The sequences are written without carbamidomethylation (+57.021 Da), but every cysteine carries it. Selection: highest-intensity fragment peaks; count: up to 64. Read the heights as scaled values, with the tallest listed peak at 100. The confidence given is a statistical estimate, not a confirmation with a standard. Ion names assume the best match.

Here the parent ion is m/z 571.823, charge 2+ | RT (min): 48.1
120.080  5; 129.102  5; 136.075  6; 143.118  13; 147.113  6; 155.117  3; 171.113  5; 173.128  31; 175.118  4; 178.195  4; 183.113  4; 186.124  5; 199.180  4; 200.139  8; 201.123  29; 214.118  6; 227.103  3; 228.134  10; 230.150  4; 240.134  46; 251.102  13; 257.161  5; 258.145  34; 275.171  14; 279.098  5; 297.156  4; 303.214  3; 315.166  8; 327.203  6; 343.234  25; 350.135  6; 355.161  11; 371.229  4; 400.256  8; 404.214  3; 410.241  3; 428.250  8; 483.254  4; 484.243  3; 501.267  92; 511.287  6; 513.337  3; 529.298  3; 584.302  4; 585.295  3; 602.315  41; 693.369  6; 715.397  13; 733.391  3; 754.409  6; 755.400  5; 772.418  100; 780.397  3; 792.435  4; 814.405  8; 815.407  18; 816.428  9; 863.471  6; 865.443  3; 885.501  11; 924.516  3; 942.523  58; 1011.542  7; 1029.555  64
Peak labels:
  147.113 y1 +K
  275.171 y2 +Q
  404.214 y3 +E
  501.267 y4 +P
  602.315 y5 +T
  715.397 y6 +L
  772.418 y7 +G
  885.501 y8 +L
  942.523 y9 +G
  1029.555 y10 +S
  201.123 b2 +IS
  258.145 b3 +G
  371.229 b4 +L
  428.250 b5 +G
  129.102 y1-H2O
  257.161 y2-H2O
  483.254 y4-H2O
  484.243 y4-NH3
  584.302 y5-H2O
  754.409 y7-H2O
  924.516 y9-H2O
  1011.542 y10-H2O
  183.113 b2-H2O
  240.134 b3-H2O
  410.241 b5-H2O
  173.128 a2
  230.150 a3
  343.234 a4
  400.256 a5
  143.118 int GL-CO
  171.113 int GL
  227.103 int PE
  228.134 int GLG
  315.166 int SGLG
  355.161 int PEQ
Suggested sequence: ISGLGLTPEQK
How sure: 0.99
Alternatives: none close
Elemental formula: C50H87N13O17
Monoisotopic mass: 1141.6343 Da
Matched intensity: 81%
Bond coverage: 10 of 10
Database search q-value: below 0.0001
Protein match: Apoptosis-inducing factor 1, mitochondrial (AIFM1, O95831)
Position in protein: 99-109
Species: Homo sapiens
Residues whose order the peaks leave open: none
Probably co-isolated: DYAVQQYVR/2 at m/z 571.28, with y1 175.118, b2 279.098, b3 350.135, y5 693.369, y6 792.435, y7 863.471

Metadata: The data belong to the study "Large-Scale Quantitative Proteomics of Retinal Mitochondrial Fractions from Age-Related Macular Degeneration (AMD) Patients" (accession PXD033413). The sample was prepared from Homo sapiens. Sample details: material: retinal pigment epithelium, organelle-enriched fraction; clinical group: no AMD (Minnesota Grading System stage 1). Proteins were subjected to digestion with trypsin. Instrument used: Orbitrap Fusion Lumos.